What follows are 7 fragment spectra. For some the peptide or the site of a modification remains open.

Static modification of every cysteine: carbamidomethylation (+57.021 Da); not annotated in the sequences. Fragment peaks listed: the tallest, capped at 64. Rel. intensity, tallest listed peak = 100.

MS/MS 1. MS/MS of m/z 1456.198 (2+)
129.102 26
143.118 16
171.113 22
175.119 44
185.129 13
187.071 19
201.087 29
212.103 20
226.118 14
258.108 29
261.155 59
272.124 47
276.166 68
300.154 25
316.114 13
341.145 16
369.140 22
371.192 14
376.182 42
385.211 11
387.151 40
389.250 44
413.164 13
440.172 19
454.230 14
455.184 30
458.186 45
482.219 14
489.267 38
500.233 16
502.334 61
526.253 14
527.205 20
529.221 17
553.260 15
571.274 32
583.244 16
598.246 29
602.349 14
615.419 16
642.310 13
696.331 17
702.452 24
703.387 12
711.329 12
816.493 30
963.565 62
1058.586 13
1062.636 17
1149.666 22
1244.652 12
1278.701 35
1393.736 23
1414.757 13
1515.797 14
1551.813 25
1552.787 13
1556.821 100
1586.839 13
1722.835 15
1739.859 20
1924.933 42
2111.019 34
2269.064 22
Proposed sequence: ADAEALASAGEGQ(+0.98)WGTDESVFNSILITR picked at isotope +2 (85%) or ADAEALASAGEGQWGTDESVFNSILITR picked at isotope +3 (5%)
What each peak is, assuming the first:
129.102 26 n/a
143.118 16 n/a
171.113 22 n/a
175.119 44 y1
185.129 13 int AL
187.071 19 b2
201.087 29 int AE
212.103 20 n/a
226.118 14 n/a
258.108 29 b3
261.155 59 n/a
272.124 47 int AEA
276.166 68 y2
300.154 25 n/a
316.114 13 int DAE
341.145 16 n/a
369.140 22 b4-H2O
371.192 14 n/a
376.182 42 n/a
385.211 11 int AEAL
387.151 40 b4
389.250 44 y3
413.164 13 n/a
440.172 19 n/a
454.230 14 n/a
455.184 30 n/a
458.186 45 b5
482.219 14 n/a
489.267 38 n/a
500.233 16 n/a
502.334 61 y4
526.253 14 n/a
527.205 20 n/a
529.221 17 n/a
553.260 15 b6-H2O
571.274 32 b6
583.244 16 n/a
598.246 29 n/a
602.349 14 n/a
615.419 16 y5
642.310 13 b7
696.331 17 n/a
702.452 24 y6
703.387 12 n/a
711.329 12 b8-H2O
816.493 30 y7
963.565 62 y8
1058.586 13 n/a
1062.636 17 y9
1149.666 22 y10
1244.652 12 n/a
1278.701 35 y11
1393.736 23 y12
1414.757 13 n/a
1515.797 14 n/a
1551.813 25 y14
1552.787 13 n/a
1556.821 100 n/a
1586.839 13 n/a
1722.835 15 n/a
1739.859 20 n/a
1924.933 42 n/a
2111.019 34 n/a
2269.064 22 n/a

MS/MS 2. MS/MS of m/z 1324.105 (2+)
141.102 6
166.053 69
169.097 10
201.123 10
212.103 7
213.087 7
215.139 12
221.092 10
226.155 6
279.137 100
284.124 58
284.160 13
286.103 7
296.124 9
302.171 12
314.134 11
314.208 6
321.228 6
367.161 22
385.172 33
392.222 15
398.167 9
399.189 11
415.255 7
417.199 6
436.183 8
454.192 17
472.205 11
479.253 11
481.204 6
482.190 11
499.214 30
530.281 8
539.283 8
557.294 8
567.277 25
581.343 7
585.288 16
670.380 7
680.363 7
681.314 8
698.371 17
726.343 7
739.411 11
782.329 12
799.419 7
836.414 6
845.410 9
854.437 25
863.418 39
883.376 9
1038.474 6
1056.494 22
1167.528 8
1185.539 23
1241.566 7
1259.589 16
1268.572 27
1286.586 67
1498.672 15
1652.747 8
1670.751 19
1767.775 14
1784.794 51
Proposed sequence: KPLNQSADSDETPDTANPADTSLLM(+15.99) (99%)
What each peak is:
141.102 6 int PA-CO
166.053 69 y1
169.097 10 int PA
201.123 10 int SL
212.103 7 int NP
213.087 7 int PD
215.139 12 y2-CH4SO
221.092 10 n/a
226.155 6 b2
279.137 100 y2
284.124 58 int PAD
284.160 13 int TSL-H2O
286.103 7 n/a
296.124 9 int TPD-H2O
302.171 12 int TSL
314.134 11 int TPD
314.208 6 int SLL
321.228 6 b3-H2O
367.161 22 n/a
385.172 33 int PDTA
392.222 15 y3
398.167 9 int NPAD
399.189 11 n/a
415.255 7 y4-CH4SO
417.199 6 int DTSL
436.183 8 n/a
454.192 17 n/a
472.205 11 int PADTS
479.253 11 y4
481.204 6 n/a
482.190 11 n/a
499.214 30 int PDTAN
530.281 8 n/a
539.283 8 n/a
557.294 8 n/a
567.277 25 n/a
581.343 7 b5
585.288 16 int PADTSL
670.380 7 n/a
680.363 7 n/a
681.314 8 n/a
698.371 17 n/a
726.343 7 n/a
739.411 11 b7
782.329 12 n/a
799.419 7 y8-CH4SO
836.414 6 n/a
845.410 9 y8-H2O
854.437 25 b8
863.418 39 y8
883.376 9 n/a
1038.474 6 n/a
1056.494 22 b10
1167.528 8 b11-H2O
1185.539 23 b11
1241.566 7 n/a
1259.589 16 n/a
1268.572 27 b12-H2O
1286.586 67 b12
1498.672 15 b14
1652.747 8 b16-H2O
1670.751 19 b16
1767.775 14 b17-NH3
1784.794 51 b17

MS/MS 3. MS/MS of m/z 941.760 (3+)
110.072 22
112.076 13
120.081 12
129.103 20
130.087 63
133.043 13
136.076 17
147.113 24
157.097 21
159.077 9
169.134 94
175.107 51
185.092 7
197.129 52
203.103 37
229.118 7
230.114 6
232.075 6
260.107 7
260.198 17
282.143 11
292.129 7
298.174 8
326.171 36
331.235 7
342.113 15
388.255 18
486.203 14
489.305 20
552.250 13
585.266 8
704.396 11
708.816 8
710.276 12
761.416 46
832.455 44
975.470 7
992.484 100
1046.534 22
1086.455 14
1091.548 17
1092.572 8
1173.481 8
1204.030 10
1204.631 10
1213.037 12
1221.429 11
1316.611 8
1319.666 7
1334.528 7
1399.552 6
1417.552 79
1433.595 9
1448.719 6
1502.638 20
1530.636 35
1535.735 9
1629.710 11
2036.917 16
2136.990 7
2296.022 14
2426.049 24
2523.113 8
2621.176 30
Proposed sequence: TTPVECVCFGHSEDLVCAGSQTGALK (99%)
What each peak is:
110.072 22 H immonium
112.076 13 n/a
120.081 12 F immonium
129.103 20 y1-H2O
130.087 63 y1-NH3
133.043 13 C(cam) immonium
136.076 17 n/a
147.113 24 y1
157.097 21 n/a
159.077 9 int TG
169.134 94 int PV-CO
175.107 51 a2
185.092 7 b2-H2O
197.129 52 int PV
203.103 37 b2
229.118 7 int VE
230.114 6 int QT
232.075 6 int CA
260.107 7 int CV
260.198 17 y2
282.143 11 b3-H2O
292.129 7 n/a
298.174 8 int TPV
326.171 36 int PVE
331.235 7 y3
342.113 15 n/a
388.255 18 y4
486.203 14 int PVEC
489.305 20 y5
552.250 13 n/a
585.266 8 n/a
704.396 11 y7
708.816 8 n/a
710.276 12 n/a
761.416 46 y8
832.455 44 y9
975.470 7 n/a
992.484 100 y10
1046.534 22 n/a
1086.455 14 n/a
1091.548 17 y11
1092.572 8 n/a
1173.481 8 n/a
1204.030 10 y22-H2O^2
1204.631 10 y12
1213.037 12 y22^2
1221.429 11 n/a
1316.611 8 n/a
1319.666 7 y13
1334.528 7 n/a
1399.552 6 n/a
1417.552 79 n/a
1433.595 9 n/a
1448.719 6 y14
1502.638 20 n/a
1530.636 35 n/a
1535.735 9 y15
1629.710 11 n/a
2036.917 16 y19
2136.990 7 n/a
2296.022 14 y21
2426.049 24 n/a
2523.113 8 n/a
2621.176 30 y24

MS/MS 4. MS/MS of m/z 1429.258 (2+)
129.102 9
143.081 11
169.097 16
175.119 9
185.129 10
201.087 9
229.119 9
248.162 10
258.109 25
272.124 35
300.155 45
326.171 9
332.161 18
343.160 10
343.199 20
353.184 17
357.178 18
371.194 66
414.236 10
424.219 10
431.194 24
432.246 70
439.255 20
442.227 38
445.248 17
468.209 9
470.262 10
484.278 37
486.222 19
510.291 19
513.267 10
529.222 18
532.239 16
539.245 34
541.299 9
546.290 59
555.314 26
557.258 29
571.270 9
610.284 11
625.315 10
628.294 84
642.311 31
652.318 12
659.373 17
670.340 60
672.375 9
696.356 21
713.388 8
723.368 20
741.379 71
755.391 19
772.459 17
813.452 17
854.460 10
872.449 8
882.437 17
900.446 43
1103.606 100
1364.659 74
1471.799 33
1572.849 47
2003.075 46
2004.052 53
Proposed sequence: AAEVADALLPAFDTPTGLPYALINPSTK picked at isotope +1 (99%)
What each peak is:
129.102 9 y1-H2O
143.081 11 b2
169.097 16 int PA
175.119 9 n/a
185.129 10 int AL
201.087 9 int AE
229.119 9 int EV
248.162 10 y2
258.109 25 int ADA
272.124 35 b3
300.155 45 int AEV
326.171 9 n/a
332.161 18 int PYA
343.160 10 n/a
343.199 20 a4
353.184 17 b4-H2O
357.178 18 int VADA
371.194 66 b4
414.236 10 y4-H2O
424.219 10 b5-H2O
431.194 24 int PAFD
432.246 70 y4
439.255 20 n/a
442.227 38 b5
445.248 17 int LPYA
468.209 9 n/a
470.262 10 n/a
484.278 37 n/a
486.222 19 n/a
510.291 19 n/a
513.267 10 n/a
529.222 18 n/a
532.239 16 int PAFDT
539.245 34 b6-H2O
541.299 9 n/a
546.290 59 y5
555.314 26 n/a
557.258 29 b6
571.270 9 n/a
610.284 11 b7-H2O
625.315 10 n/a
628.294 84 b7
642.311 31 n/a
652.318 12 n/a
659.373 17 y6
670.340 60 n/a
672.375 9 int PYALIN
696.356 21 n/a
713.388 8 a8
723.368 20 b8-H2O
741.379 71 b8
755.391 19 n/a
772.459 17 y7
813.452 17 n/a
854.460 10 b9
872.449 8 n/a
882.437 17 n/a
900.446 43 n/a
1103.606 100 y10
1364.659 74 n/a
1471.799 33 y14
1572.849 47 y15
2003.075 46 y19
2004.052 53 n/a

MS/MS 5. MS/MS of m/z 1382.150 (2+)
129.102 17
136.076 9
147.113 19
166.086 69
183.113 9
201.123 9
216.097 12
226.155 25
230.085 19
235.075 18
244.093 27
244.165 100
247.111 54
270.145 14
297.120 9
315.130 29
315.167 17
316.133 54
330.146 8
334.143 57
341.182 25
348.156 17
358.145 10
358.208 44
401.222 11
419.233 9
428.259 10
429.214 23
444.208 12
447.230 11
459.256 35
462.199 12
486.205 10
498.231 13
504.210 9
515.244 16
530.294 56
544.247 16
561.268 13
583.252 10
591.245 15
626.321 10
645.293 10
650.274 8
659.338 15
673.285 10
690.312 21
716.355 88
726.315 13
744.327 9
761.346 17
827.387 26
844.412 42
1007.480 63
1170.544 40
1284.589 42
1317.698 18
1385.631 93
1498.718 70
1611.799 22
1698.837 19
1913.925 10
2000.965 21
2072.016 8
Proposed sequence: VM(+15.99)SLNEASTNSIITNYYQGEATNPK picked at isotope +2 (98%)
What each peak is:
129.102 17 y1-H2O
136.076 9 Y immonium
147.113 19 y1
166.086 69 n/a
183.113 9 b2-CH4SO
201.123 9 int SL
216.097 12 int TN
226.155 25 y2-H2O
230.085 19 n/a
235.075 18 int M(+15.99)S
244.093 27 int NE
244.165 100 y2
247.111 54 b2
270.145 14 b3-CH4SO
297.120 9 int NEA-H2O
315.130 29 int NEA
315.167 17 int SLN
316.133 54 b3-H2O
330.146 8 int M(+15.99)SL-H2O
334.143 57 b3
341.182 25 y3-NH3
348.156 17 int M(+15.99)SL
358.145 10 n/a
358.208 44 y3
401.222 11 n/a
419.233 9 a4
428.259 10 n/a
429.214 23 b4-H2O
444.208 12 int SLNE
447.230 11 b4
459.256 35 y4
462.199 12 int M(+15.99)SLN
486.205 10 n/a
498.231 13 n/a
504.210 9 n/a
515.244 16 n/a
530.294 56 y5
544.247 16 b5-NH3
561.268 13 b5
583.252 10 n/a
591.245 15 n/a
626.321 10 n/a
645.293 10 n/a
650.274 8 n/a
659.338 15 y6
673.285 10 b6-NH3
690.312 21 b6
716.355 88 y7
726.315 13 n/a
744.327 9 b7-NH3
761.346 17 b7
827.387 26 y8-NH3
844.412 42 y8
1007.480 63 y9
1170.544 40 y10
1284.589 42 y11
1317.698 18 n/a
1385.631 93 y12
1498.718 70 y13
1611.799 22 y14
1698.837 19 y15
1913.925 10 y17
2000.965 21 y18
2072.016 8 n/a

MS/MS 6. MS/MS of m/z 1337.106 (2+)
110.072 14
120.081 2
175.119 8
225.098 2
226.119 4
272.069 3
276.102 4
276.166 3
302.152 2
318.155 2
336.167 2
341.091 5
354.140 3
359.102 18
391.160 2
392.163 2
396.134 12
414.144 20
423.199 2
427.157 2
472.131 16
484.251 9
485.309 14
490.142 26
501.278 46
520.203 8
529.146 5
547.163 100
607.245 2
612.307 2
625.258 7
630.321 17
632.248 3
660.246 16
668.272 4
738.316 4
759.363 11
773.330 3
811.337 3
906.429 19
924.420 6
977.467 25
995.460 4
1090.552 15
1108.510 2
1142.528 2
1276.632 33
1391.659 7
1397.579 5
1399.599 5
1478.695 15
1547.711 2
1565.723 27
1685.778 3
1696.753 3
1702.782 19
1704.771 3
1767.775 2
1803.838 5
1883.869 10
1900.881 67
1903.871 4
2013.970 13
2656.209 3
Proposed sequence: CQ(-17.03)SMGLLPTHSSDWLAFEEPQTR (75%) or other (25%)
What each peak is:
110.072 14 H immonium
120.081 2 F immonium
175.119 8 y1
225.098 2 int HS
226.119 4 int PQ
272.069 3 b2
276.102 4 int SMG
276.166 3 y2
302.152 2 int MGL
318.155 2 int PTH-H2O
336.167 2 int PTH
341.091 5 b3-H2O
354.140 3 n/a
359.102 18 b3
391.160 2 n/a
392.163 2 n/a
396.134 12 n/a
414.144 20 n/a
423.199 2 int PTHS
427.157 2 int HSSD
472.131 16 b4-H2O
484.251 9 y4-NH3
485.309 14 n/a
490.142 26 b4
501.278 46 y4
520.203 8 n/a
529.146 5 n/a
547.163 100 b5
607.245 2 n/a
612.307 2 y5-H2O
625.258 7 int PTHSSD
630.321 17 y5
632.248 3 a6
660.246 16 b6
668.272 4 n/a
738.316 4 n/a
759.363 11 y6
773.330 3 b7
811.337 3 n/a
906.429 19 y7
924.420 6 n/a
977.467 25 y8
995.460 4 n/a
1090.552 15 y9
1108.510 2 n/a
1142.528 2 n/a
1276.632 33 y10
1391.659 7 y11
1397.579 5 b13
1399.599 5 n/a
1478.695 15 y12
1547.711 2 y13-H2O
1565.723 27 y13
1685.778 3 n/a
1696.753 3 b15
1702.782 19 y14
1704.771 3 n/a
1767.775 2 b16
1803.838 5 y15
1883.869 10 y16-NH3
1900.881 67 y16
1903.871 4 n/a
2013.970 13 y17
2656.209 3 n/a

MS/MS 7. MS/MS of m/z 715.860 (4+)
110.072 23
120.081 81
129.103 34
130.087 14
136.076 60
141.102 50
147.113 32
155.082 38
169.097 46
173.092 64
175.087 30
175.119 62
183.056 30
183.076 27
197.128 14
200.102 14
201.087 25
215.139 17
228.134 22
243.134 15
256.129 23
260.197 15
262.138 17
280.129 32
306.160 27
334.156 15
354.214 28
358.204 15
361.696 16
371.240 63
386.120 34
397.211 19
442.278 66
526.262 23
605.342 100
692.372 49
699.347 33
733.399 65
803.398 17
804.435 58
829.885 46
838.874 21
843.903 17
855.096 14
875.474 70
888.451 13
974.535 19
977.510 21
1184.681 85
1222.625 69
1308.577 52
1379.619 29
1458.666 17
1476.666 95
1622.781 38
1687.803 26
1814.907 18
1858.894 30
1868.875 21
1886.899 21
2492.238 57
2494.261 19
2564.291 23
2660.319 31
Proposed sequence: EAPASGAAALTALNPSTDPLVAAQYAPVR, carrying a calcium ion in place of two protons (+37.947 Da) at an undetermined site (40%) or other (60%)
What each peak is:
110.072 23 n/a
120.081 81 n/a
129.103 34 n/a
130.087 14 n/a
136.076 60 Y immonium
141.102 50 int AP-CO
147.113 32 n/a
155.082 38 n/a
169.097 46 int AP
173.092 64 a2
175.087 30 n/a
175.119 62 y1
183.056 30 n/a
183.076 27 b2-H2O
197.128 14 int PV
200.102 14 int AQ
201.087 25 b2
215.139 17 int LT
228.134 22 int LN
243.134 15 n/a
256.129 23 int PAS
260.197 15 n/a
262.138 17 n/a
280.129 32 b3-H2O
306.160 27 n/a
334.156 15 n/a
354.214 28 y3-NH3
358.204 15 n/a
361.696 16 n/a
371.240 63 y3
386.120 34 n/a
397.211 19 n/a
442.278 66 y4
526.262 23 n/a
605.342 100 y5
692.372 49 n/a
699.347 33 n/a
733.399 65 y6
803.398 17 n/a
804.435 58 y7
829.885 46 n/a
838.874 21 n/a
843.903 17 n/a
855.096 14 n/a
875.474 70 y8
888.451 13 n/a
974.535 19 y9
977.510 21 n/a
1184.681 85 y11
1222.625 69 n/a
1308.577 52 n/a
1379.619 29 n/a
1458.666 17 n/a
1476.666 95 n/a
1622.781 38 y15
1687.803 26 n/a
1814.907 18 n/a
1858.894 30 a20
1868.875 21 b20-H2O
1886.899 21 b20
2492.238 57 y25
2494.261 19 n/a
2564.291 23 n/a
2660.319 31 y27

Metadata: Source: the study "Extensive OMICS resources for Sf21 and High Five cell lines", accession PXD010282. Organisms in this study: Spodoptera frugiperda and Trichoplusia ni. The sample was digested using trypsin. Peaks come from MaxQuant's processed lists, in which most multiply charged fragments are given as 1+.